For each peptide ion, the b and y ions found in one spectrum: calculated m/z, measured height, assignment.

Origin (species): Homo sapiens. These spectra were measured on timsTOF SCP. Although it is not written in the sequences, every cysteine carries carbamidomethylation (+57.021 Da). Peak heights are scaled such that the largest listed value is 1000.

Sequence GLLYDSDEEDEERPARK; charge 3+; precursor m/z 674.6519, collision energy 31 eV
[284.197:969] = b3
[565.283:406] = y9++
[730.834:969] = y12++
[788.348:1000] = y13++
[869.879:740] = y14++
[926.421:573] = y15++

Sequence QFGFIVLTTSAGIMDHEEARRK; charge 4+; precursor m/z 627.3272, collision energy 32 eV
[276.134:540] = b2
[333.156:472] = b3
[463.252:758] = y7++
[480.224:489] = b4
[586.285:607] = y9++
[593.308:596] = b5
[642.828:668] = y10++
[671.338:67] = y11++
[692.377:528] = b6
[706.857:820] = y12++
[750.373:562] = y13++
[788.437:320] = y6
[800.897:1000] = y14++
[805.461:365] = b7
[851.420:472] = y15++
[907.963:736] = y16++
[925.496:461] = y7

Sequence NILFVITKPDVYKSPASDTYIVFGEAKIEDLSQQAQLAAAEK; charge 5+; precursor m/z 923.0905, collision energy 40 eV
[347.193:683] = y3
[418.230:375] = y4
[489.267:1000] = y5
[587.355:856] = b5
[602.351:548] = y6
[730.409:740] = y7
[801.446:433] = y8
[929.505:644] = y9
[929.582:183] = b8
[1127.094:615] = b20++
[1183.636:404] = b21++

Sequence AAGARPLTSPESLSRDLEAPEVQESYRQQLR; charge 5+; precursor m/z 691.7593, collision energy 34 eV
[604.313:553] = y9++
[637.378:546] = b7
[738.426:280] = b8
[766.894:342] = y12++
[802.413:739] = y13++
[825.458:453] = b9
[926.482:1000] = b18++

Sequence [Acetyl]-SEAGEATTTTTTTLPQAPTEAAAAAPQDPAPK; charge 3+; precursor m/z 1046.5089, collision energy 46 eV
[330.130:634] = b3
[387.151:945] = b4
[412.255:195] = y4
[516.194:591] = b5
[587.231:408] = b6
[688.278:524] = b7
[717.865:561] = y15++
[752.394:1000] = y7
[753.383:421] = y16++
[789.326:561] = b8
[823.431:469] = y8
[865.939:549] = y18++
[890.374:457] = b9
[894.468:518] = y9
[922.481:652] = y19++
[965.505:659] = y10
[1023.529:463] = y21++
[1036.542:805] = y11
[1107.579:677] = y12
[1434.722:268] = y15

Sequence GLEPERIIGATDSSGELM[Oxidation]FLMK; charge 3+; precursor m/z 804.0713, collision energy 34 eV
[278.153:373] = y2
[300.155:1000] = b3
[391.237:444] = y3
[483.274:719] = b9++
[492.748:608] = y8++
[518.793:660] = b10++
[536.264:333] = y9++
[538.306:876] = y4
[569.317:830] = b11++
[579.780:144] = y10++
[626.830:405] = b12++
[670.346:288] = b13++
[682.352:719] = b6
[685.341:719] = y5
[687.818:399] = y12++
[723.336:542] = y13++
[742.373:59] = b15++
[795.436:542] = b7
[798.425:556] = y6
[806.894:235] = b16++
[863.436:699] = b17++
[908.520:523] = b8
[927.468:444] = y7
[984.489:621] = y8
[1010.488:660] = b19++
[1036.579:307] = b10
[1056.029:392] = y19++
[1067.030:784] = b20++
[1071.521:72] = y9
[1137.626:379] = b11
[1158.553:353] = y10
[1273.580:510] = y11

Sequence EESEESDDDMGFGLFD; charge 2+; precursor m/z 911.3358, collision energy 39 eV
[281.113:984] = y2
[346.124:863] = b3
[394.197:742] = y3
[451.219:589] = y4
[598.287:395] = y5
[604.210:564] = b5
[655.309:661] = y6
[691.242:1000] = b6
[806.269:677] = b7
[1016.403:185] = y9
[1224.385:669] = b11
[1428.474:194] = b13

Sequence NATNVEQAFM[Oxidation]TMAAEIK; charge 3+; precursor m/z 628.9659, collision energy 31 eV
[401.178:785] = b4
[455.722:967] = y8++
[460.277:421] = y4
[500.246:1000] = b5
[531.314:413] = y5
[629.289:537] = b6
[662.354:826] = y6
[757.348:413] = b7
[763.402:504] = y7